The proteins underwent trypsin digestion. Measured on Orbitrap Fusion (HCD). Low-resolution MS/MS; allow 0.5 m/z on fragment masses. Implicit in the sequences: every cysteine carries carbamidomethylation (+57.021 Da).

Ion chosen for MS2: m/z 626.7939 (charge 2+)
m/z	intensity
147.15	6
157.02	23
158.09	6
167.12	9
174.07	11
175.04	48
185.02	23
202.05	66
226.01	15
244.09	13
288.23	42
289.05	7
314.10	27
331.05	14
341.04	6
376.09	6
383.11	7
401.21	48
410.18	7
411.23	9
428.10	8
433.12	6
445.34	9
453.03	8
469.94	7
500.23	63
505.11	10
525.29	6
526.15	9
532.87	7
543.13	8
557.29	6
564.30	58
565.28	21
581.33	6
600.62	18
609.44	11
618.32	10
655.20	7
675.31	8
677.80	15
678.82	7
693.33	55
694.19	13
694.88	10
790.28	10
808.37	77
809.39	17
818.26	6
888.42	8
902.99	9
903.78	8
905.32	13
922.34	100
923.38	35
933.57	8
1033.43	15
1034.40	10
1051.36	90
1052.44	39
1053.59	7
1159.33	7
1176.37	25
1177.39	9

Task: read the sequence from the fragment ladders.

The precursor m/z of 626.7939 at charge 2+ translates to a neutral mass of 1251.573 Da.

Start at 19.018 (water plus a proton) and follow the y series from the C-terminus:
y1 175.04: +156.02 = R
y2 288.23: +113.19 = L/I
y3 401.21: +112.98 = L/I
y4 564.30: +163.09 = Y
y5 693.33: +129.03 = E
y6 808.37: +115.04 = D
y7 922.34: +113.97 = N
y8 1051.36: +129.02 = E
Step from the last y ion to MH+: 201.22 = a gap that could be N + S

Start at 1.007 (a proton) and follow the b series from the N-terminus:
b2 202.05: +201.04 = a gap that could be N + S
b3 331.05: +129.00 = E

These steps get as far as [gap 201.04]ENDEYLLR, leaving the gaps open. I and L are not distinguished.

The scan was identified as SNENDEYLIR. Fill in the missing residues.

SN weighs 201.075, for the gap of 201.04.
Its calculated mass is 1251.573 Da, and the precursor gives 1251.573.

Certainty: firm, 99%
Assigned peaks:
157.02 → y1-18
174.07 → a2
175.04 → y1
185.02 → b2-17
202.05 → b2
288.23 → y2
314.10 → b3-17
331.05 → b3
401.21 → y3
428.10 → b4-17
526.15 → y8^2
543.13 → b5-17
564.30 → y4
565.28 → y4+i
675.31 → y5-18
693.33 → y5
694.19 → y5+i
790.28 → y6-18
808.37 → y6
809.39 → y6+i
905.32 → y7-17
922.34 → y7
923.38 → y7+i
1033.43 → y8-18
1051.36 → y8
1052.44 → y8+i